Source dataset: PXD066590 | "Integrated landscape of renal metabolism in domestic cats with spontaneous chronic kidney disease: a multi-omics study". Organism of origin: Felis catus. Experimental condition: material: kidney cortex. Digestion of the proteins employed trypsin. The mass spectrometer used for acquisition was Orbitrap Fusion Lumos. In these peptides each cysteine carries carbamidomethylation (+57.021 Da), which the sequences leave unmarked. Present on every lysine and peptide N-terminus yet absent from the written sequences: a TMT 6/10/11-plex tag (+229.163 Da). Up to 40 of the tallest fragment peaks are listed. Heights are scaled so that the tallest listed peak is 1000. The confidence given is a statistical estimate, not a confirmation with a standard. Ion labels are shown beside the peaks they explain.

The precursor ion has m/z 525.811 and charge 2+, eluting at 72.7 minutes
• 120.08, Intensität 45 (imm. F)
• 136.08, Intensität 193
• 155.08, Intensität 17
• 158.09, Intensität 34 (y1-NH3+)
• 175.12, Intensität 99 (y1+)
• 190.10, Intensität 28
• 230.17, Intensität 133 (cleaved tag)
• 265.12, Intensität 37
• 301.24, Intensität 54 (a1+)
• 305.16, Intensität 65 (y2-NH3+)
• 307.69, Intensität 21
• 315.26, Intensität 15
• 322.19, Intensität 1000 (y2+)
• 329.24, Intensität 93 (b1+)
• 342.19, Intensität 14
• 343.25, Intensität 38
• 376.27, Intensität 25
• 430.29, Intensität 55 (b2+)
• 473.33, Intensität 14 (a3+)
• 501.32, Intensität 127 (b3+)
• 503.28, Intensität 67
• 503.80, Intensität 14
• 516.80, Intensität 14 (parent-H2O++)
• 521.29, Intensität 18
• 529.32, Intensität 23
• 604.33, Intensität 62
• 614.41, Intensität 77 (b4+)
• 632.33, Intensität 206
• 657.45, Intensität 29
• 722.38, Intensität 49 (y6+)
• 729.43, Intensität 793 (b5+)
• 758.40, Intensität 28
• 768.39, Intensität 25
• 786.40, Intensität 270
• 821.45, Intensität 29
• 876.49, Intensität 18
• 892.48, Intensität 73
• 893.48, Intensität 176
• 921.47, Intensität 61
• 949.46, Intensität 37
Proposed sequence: VTAIDFR (very strong)
Modified residues: only the fixed ones
Formula: C45[13C]4H80N11[15N]O13
Bonds covered: 6 of 6
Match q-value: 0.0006
Source protein: EF-hand domain-containing protein (SLC25A13, A0ABI7WB65)
Protein's organism: Felis catus
Residues the ladder does not order: none